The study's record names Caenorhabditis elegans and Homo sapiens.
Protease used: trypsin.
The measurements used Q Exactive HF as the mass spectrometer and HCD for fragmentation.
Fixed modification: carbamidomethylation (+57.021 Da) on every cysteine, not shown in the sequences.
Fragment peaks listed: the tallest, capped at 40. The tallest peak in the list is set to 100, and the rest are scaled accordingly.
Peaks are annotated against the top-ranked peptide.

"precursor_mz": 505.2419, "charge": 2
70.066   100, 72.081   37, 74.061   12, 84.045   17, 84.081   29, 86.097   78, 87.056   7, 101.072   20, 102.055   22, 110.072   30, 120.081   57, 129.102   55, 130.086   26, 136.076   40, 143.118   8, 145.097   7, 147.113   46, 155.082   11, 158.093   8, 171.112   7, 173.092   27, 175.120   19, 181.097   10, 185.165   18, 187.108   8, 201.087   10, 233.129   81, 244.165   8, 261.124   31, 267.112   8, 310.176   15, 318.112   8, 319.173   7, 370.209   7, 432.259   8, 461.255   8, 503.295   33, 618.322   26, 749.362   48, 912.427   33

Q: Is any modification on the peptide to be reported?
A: No reportable modification.

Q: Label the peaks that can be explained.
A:
y1: 175.12
y3: 319.17
y4: 432.26
y5: 503.30
y6: 618.32
y7: 749.36
y8: 912.43
b2: 261.12
y1-NH3: 158.09
a2: 233.13
internal MDA: 318.11
Imm-P: 70.07
Imm-L/I: 86.10
Imm-Y: 136.08

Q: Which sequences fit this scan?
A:
  PYMDAISGR, probability 99%